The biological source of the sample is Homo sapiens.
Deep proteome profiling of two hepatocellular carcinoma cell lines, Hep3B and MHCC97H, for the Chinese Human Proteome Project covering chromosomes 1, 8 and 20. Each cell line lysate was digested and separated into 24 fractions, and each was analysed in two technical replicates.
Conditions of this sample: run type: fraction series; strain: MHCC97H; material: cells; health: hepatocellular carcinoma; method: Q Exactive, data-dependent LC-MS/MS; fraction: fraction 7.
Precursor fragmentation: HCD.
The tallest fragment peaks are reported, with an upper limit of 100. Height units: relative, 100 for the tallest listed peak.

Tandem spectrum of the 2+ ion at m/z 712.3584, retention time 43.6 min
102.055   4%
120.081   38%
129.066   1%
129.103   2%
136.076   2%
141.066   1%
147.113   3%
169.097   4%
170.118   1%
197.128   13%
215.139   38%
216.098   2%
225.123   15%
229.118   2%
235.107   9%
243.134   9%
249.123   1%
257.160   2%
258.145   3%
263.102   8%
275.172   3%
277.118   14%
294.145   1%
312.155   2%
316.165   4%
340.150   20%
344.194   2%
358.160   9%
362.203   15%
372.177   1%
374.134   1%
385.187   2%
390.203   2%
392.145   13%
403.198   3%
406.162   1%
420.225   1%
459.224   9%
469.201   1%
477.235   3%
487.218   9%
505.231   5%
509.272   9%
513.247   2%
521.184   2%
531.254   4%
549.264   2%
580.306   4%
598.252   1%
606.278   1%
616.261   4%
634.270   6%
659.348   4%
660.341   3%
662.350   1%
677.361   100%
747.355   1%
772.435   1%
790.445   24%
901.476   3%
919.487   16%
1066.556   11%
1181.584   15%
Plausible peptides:
  ELDFEIPAFSQK, 0.99
Share of listed intensity explained: 91%
From protein: Zinc finger protein ZPR1 (ZPR1, O75312)
Taxon: Homo sapiens
Neutral mass: 1422.702 Da
Order taken from the database: E1-L2
Explained peaks: a_1 at 102.055, imm F at 120.081, y_1-H2O at 129.103, y_1 at 147.113, int. PA at 169.097, a_2 at 215.139, int. SQ at 216.098, b_2-H2O at 225.123, int. LD at 229.118, int. FS at 235.107, b_2 at 243.134, int. FE-CO at 249.123, y_2-H2O at 257.160, y_2-NH3 at 258.145, int. DF at 263.102, y_2 at 275.172, int. FE at 277.118, int. PAF at 316.165, b_3-H2O at 340.150, y_3-H2O at 344.194, b_3 at 358.160, y_3 at 362.203, int. DFE-H2O at 374.134, int. FEI at 390.203, int. DFE at 392.145, int. PAFS at 403.198, a_4 at 477.235, b_4-H2O at 487.218, b_4 at 505.231, y_4 at 509.272, int. PAFSQ at 531.254, y_5 at 580.306, a_5 at 606.278, b_5-H2O at 616.261, b_5 at 634.270, y_6-H2O at 659.348, y_6-NH3 at 660.341, y_6 at 677.361, b_6 at 747.355, y_7-H2O at 772.435, y_7 at 790.445, y_8-H2O at 901.476, y_8 at 919.487, y_9 at 1066.556, y_10 at 1181.584